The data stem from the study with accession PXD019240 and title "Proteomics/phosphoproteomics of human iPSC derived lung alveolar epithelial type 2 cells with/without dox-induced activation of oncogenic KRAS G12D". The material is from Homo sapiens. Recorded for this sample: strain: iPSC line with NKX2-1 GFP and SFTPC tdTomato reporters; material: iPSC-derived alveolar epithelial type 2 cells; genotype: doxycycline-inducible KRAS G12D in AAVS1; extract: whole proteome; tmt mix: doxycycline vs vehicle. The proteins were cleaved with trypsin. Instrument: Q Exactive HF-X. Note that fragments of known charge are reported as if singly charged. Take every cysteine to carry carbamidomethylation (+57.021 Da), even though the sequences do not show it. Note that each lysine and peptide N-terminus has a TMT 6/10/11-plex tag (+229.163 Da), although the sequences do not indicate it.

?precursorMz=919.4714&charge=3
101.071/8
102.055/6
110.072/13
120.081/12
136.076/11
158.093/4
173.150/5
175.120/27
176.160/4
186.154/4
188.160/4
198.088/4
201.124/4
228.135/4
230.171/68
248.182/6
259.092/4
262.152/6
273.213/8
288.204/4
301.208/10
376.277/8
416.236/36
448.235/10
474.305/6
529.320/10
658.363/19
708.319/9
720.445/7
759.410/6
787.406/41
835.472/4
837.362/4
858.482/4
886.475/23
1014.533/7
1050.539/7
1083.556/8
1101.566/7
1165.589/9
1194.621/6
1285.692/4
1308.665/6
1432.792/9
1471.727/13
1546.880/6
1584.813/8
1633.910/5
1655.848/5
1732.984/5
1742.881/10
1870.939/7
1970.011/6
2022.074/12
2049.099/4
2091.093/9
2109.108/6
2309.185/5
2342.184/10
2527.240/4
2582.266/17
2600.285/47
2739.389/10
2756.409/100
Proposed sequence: ADLEEVQSALYNKEMECLR, probability 0.99
Calculated monoisotopic mass: 2755.3926 Da
Explained intensity: 68%
Protein's organism: Homo sapiens
Order not shown by the fragments: M15-E16
Peak labels: 175.120 y1 | 288.204 y2 | 448.235 y3 | 708.319 y5 | 837.362 y6 | 1194.621 y7 | 1308.665 y8 | 1471.727 y9 | 1584.813 y10 | 1655.848 y11 | 1742.881 y12 | 1870.939 y13 | 1970.011 y14 | 301.208 b1 | 416.236 b2 | 529.320 b3 | 658.363 b4 | 787.406 b5 | 886.475 b6 | 1014.533 b7 | 1101.566 b8 | 1285.692 b10 | 2049.099 b14 | 2309.185 b16 | 158.093 y1-NH3 | 1083.556 b8-H2O | 273.213 a1 | 759.410 a5 | 858.482 a6 | 2756.409 precursor | 228.135 VQ internal | 259.092 EE internal | 101.071 immonium Q | 102.055 immonium E | 136.076 immonium Y | 230.171 cleaved tag